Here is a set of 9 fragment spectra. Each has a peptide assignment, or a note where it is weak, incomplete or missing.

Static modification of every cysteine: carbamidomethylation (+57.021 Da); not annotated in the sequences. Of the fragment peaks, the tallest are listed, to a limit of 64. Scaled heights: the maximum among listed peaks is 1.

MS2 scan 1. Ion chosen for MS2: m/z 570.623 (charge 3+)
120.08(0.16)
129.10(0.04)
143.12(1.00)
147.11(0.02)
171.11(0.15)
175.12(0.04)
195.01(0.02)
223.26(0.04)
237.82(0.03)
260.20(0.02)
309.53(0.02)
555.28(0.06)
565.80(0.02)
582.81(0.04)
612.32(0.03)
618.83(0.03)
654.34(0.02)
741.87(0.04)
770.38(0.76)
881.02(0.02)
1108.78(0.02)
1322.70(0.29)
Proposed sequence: GIGCSAFQIFSRNPR
Assignment confidence: 90%
Mods: only the fixed ones; Intensity explained: 87%; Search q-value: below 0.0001
Ion assignments: 120.08 immonium F, 143.12 a2, 171.11 b2, 175.12 y1, 582.81 y9^2, 612.32 y5-NH3, 741.87 y12^2, 770.38 y13^2, 1322.70 y11

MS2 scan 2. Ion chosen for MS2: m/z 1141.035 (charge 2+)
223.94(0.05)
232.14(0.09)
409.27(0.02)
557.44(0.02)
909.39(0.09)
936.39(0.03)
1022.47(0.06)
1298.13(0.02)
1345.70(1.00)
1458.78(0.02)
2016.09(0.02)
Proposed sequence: MDDFAENIPLLICFTGPDGR
Assignment confidence: 90%
Mods: only the fixed ones; Intensity explained: 91%; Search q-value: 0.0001
Ion assignments: 232.14 y2, 909.39 y8, 936.39 b8, 1022.47 y9, 1345.70 y12, 1458.78 y13

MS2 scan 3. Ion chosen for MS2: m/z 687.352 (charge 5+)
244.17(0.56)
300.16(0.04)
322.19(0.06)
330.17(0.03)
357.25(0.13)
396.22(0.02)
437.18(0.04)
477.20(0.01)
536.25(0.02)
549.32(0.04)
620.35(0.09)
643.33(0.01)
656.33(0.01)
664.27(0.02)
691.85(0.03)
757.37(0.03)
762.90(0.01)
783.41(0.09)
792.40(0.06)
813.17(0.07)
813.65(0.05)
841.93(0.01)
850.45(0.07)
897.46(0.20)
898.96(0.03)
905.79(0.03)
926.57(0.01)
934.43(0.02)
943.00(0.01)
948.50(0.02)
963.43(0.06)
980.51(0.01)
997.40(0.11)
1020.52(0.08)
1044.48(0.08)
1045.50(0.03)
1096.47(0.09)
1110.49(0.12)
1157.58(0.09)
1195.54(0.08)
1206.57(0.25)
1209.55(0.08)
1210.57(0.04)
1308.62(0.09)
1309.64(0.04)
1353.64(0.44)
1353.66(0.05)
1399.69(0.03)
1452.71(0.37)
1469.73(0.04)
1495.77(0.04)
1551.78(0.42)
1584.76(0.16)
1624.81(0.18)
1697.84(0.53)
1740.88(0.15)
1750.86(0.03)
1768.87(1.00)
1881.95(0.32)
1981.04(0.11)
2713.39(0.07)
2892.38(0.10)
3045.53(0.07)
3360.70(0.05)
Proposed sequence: ALDSPHVGHVVREADNAIVVFGEGGDRYDIPK
Assignment confidence: 90%
Mods: none; Intensity explained: 67%; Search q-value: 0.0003
Ion assignments: 244.17 y2, 300.16 b3, 357.25 y3, 396.22 y6^2, 437.18 DSPH internal, 792.40 b15^2, 1020.52 y9, 1206.57 y11, 1353.64 y12, 1399.69 b27^2, 1452.71 y13, 1551.78 y14, 1624.81 y30^2, 1697.84 b16, 1740.88 a17, 1750.86 b17-H2O, 1768.87 b17, 1881.95 b18, 1981.04 b19, 2713.39 y25

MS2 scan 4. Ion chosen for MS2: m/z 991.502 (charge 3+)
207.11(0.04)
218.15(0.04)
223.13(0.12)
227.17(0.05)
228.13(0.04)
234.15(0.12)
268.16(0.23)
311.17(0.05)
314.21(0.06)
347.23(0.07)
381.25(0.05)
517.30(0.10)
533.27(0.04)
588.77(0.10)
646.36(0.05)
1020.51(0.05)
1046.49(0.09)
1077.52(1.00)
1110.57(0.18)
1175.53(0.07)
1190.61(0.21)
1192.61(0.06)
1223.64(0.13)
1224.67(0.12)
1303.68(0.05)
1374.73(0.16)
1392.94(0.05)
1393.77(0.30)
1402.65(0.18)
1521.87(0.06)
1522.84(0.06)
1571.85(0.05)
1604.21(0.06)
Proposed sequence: M(+15.99)AGEKEAELAEINPVAILGDGSMLALDAK
Assignment confidence: 90%
Mods: oxidation on M1; Intensity explained: 57%; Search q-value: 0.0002
Ion assignments: 218.15 y2, 227.17 IL internal, 228.13 IN internal, 268.16 PVA internal, 311.17 NPV internal, 381.25 PVAI internal, 517.30 y5, 1020.51 y10, 1046.49 b10, 1077.52 y11, 1175.53 b11, 1190.61 y12, 1374.73 y14, 1402.65 b13

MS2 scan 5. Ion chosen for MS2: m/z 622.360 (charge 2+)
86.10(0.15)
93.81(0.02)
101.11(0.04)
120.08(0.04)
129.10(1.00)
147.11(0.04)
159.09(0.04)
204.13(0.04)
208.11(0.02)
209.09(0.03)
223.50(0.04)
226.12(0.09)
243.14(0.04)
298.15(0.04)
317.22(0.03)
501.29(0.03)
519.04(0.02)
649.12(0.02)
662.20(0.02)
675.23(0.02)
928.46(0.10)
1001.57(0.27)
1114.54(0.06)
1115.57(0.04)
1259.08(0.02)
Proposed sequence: KNPAAANFLLGK
Assignment confidence: 90%
Mods: none; Intensity explained: 78%; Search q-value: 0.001
Ion assignments: 86.10 immonium L/I, 101.11 a1, 120.08 immonium F, 129.10 y1-H2O, 147.11 y1, 204.13 y2, 226.12 b2-NH3, 243.14 b2, 317.22 y3, 501.29 y10^2, 1001.57 y10

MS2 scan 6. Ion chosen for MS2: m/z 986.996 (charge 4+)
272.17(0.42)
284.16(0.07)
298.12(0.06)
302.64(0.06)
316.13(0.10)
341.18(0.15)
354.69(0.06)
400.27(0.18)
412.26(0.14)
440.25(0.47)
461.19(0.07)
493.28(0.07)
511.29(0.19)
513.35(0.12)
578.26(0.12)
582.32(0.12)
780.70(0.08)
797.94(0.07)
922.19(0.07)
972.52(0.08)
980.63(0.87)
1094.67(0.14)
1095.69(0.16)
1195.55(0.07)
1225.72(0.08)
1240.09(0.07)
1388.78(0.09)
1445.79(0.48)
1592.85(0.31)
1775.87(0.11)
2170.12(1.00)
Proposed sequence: SPVGVAAGFDKNCDMLLPMSYVFGYMNPGSILLKPR
Assignment confidence: 90%
Mods: only the fixed ones; Intensity explained: 87%; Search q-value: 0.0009
Ion assignments: 272.17 y2, 284.16 b3, 298.12 PMS-H2O internal, 316.13 PMS internal, 341.18 b4, 400.27 y3, 412.26 a5, 440.25 b5, 493.28 b6-H2O, 511.29 b6, 513.35 y4, 578.26 PMSYV internal, 582.32 b7, 980.63 y9, 1094.67 y10, 1225.72 y11, 1388.78 y12, 1445.79 y13, 1592.85 y14, 1775.87 b17, 2170.12 y19

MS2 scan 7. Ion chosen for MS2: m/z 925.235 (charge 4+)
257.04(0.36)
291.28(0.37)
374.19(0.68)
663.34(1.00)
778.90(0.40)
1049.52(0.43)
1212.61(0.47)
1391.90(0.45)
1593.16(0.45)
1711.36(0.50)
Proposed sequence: DIKVGDLANTIFGTEIEVKYTDLIASDISTNVSR
Assignment confidence: 60%
Ion assignments: 663.34 y6, 778.90 b15-H2O^2, 1049.52 y10

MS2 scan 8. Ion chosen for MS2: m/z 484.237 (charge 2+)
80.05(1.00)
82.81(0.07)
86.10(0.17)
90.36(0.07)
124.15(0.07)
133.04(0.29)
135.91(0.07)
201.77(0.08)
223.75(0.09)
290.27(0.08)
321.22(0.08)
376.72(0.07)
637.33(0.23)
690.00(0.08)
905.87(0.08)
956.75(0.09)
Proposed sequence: LGCPTYTR
Assignment confidence: 60%
Ion assignments: 86.10 immonium L/I, 133.04 immonium C(cam), 637.33 y5

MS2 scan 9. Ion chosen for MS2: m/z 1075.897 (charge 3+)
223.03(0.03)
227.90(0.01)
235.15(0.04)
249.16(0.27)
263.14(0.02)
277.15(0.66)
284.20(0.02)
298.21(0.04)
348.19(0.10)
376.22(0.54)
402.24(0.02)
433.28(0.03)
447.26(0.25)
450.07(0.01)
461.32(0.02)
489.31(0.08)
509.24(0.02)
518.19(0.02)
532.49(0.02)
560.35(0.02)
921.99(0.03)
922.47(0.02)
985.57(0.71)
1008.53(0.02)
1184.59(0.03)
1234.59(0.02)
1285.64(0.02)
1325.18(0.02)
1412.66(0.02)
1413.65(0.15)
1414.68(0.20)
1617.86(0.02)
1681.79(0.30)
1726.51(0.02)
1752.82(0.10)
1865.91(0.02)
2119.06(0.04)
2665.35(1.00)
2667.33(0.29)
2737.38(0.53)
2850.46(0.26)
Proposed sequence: LYVIAPTTTFFEGSSIRQNDPSAIILSER
Assignment confidence: 90%
Mods: none; Intensity explained: 58%; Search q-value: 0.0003
Ion assignments: 235.15 YV-CO internal, 249.16 a2, 263.14 YV internal, 277.15 b2, 284.20 VIA internal, 298.21 AII internal, 376.22 b3, 447.26 YVIA internal, 489.31 b4, 560.35 b5, 921.99 y17^2, 985.57 y9, 2119.06 y19, 2737.38 y25, 2850.46 y26

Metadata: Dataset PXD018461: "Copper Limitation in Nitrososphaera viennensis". Source organism: Nitrososphaera viennensis EN76. The proteins were cleaved with trypsin. Instrument used: Q Exactive Plus. Fragments with a clear isotope pattern were recalculated as singly charged ions.